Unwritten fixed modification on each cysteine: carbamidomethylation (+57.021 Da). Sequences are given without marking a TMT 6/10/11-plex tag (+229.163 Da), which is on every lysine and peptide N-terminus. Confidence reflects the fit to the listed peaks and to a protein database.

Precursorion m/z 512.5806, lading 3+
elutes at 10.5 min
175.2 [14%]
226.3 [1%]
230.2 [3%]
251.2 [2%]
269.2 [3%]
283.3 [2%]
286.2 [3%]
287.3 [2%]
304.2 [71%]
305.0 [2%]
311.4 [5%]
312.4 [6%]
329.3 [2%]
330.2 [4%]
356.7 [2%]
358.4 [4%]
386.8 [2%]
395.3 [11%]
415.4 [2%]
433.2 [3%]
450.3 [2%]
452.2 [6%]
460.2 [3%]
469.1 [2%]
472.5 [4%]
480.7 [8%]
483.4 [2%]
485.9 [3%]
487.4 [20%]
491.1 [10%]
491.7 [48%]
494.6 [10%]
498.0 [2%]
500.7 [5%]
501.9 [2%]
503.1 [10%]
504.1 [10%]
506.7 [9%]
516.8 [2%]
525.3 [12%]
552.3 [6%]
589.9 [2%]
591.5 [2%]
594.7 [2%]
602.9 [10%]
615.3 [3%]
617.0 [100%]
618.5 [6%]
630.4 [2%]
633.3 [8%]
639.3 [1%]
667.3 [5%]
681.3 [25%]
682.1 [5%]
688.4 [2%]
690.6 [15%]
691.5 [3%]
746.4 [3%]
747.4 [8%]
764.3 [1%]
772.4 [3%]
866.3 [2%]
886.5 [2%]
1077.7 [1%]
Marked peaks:
175.2 y1
304.2 y2
433.2 y3
633.3 y5
395.3 y6(2+)
525.3 y8(2+)
589.9 y9(2+)
358.4 b1
487.4 b2
618.5 b3
747.4 b4
452.2 b5(2+)
552.3 b7(2+)
617.0 b8(2+)
681.3 b9(2+)
286.2 y2-H2O
615.3 y5-H2O
772.4 y6-NH3
886.5 b5-NH3
330.2 a1
506.7 precursor-H2O(3+)
Sequences that fit:
- QEMEREAEER - 0.99
Bonds covered: 8 of 9 | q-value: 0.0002 | Organism: Mus musculus | Order not fixed by the main ion series: E6-A7

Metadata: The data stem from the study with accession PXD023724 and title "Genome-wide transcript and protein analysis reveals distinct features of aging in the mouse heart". Material from Mus musculus was analysed. Sample conditions: strain: Diversity Outbred; material: heart; mixed in run: 10 mice of ages 6, 12 and 18 months, both sexes. The proteins underwent trypsin digestion. The instrument in this experiment was Orbitrap Fusion; ions were fragmented by CID. Expect fragment mass errors of up to 0.5 m/z.